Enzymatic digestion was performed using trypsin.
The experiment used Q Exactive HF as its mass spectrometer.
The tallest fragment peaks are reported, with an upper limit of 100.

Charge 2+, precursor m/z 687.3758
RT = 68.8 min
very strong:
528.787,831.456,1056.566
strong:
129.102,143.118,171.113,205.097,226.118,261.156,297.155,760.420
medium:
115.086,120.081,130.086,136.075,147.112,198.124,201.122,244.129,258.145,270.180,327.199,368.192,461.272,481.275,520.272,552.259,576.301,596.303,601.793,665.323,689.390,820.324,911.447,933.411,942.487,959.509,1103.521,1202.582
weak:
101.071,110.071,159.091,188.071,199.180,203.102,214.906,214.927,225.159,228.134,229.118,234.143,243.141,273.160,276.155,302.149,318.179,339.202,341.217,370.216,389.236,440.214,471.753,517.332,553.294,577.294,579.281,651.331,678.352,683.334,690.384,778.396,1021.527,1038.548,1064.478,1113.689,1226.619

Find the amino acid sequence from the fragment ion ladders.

Precursor record: m/z 687.3758 | charge 2+ | neutral mass 1372.737 Da.

y series, reading in from the C-terminus, initial value water plus a proton (19.018):
y1 147.112: +128.094 = K
y2 261.156: +114.044 = N
y4 461.272: +200.116 = tentatively L/I + S, or T + V, order unknown
y5 576.301: +115.029 = D
y6 689.390: +113.089 = L/I
y7 760.420: +71.030 = A
y8 831.456: +71.036 = A
y9 959.509: +128.053 = Q
y10 1056.566: +97.057 = P
Last y ion to MH+: 317.18 = residues left unassigned

Start at 1.007 (a proton) and follow the b series from the N-terminus:
b2 205.097: +204.090 = tentatively F + G, order unknown
b3 318.179: +113.082 = L/I

The steps fix (204.090 Da)LPQAALD(200.116 Da)NK, where a mass stands for residues that they leave open. Mass does not tell L from I, so L stands for either.

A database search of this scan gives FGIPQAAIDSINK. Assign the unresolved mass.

204.090 = FG (calculated 204.090)
200.116 = SI (calculated 200.116)
Its calculated mass is 1372.735 Da, and the precursor gives 1372.737.

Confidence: 0.99
Annotated peaks: [(101.07, "immonium Q"), (120.08, "immonium F"), (129.10, "y1-H2O"), (130.09, "y1-NH3"), (143.12, "internal GI-CO"), (147.11, "y1"), (171.11, "internal GI"), (198.12, "internal PQ-CO"), (201.12, "internal SI"), (205.10, "b2"), (226.12, "internal PQ"), (228.13, "internal IN"), (229.12, "internal ID"), (244.13, "y2-NH3"), (261.16, "y2"), (297.16, "internal PQA"), (318.18, "b3"), (339.20, "internal IPQ"), (368.19, "internal PQAA"), (461.27, "y4"), (471.75, "y9-NH3^2+"), (481.28, "internal PQAAI"), (520.27, "y10-NH3^2+"), (528.79, "y10^2+"), (576.30, "y5"), (596.30, "internal PQAAID"), (689.39, "y6"), (760.42, "y7"), (831.46, "y8"), (942.49, "y9-NH3"), (959.51, "y9"), (1038.55, "y10-H2O"), (1056.57, "y10")]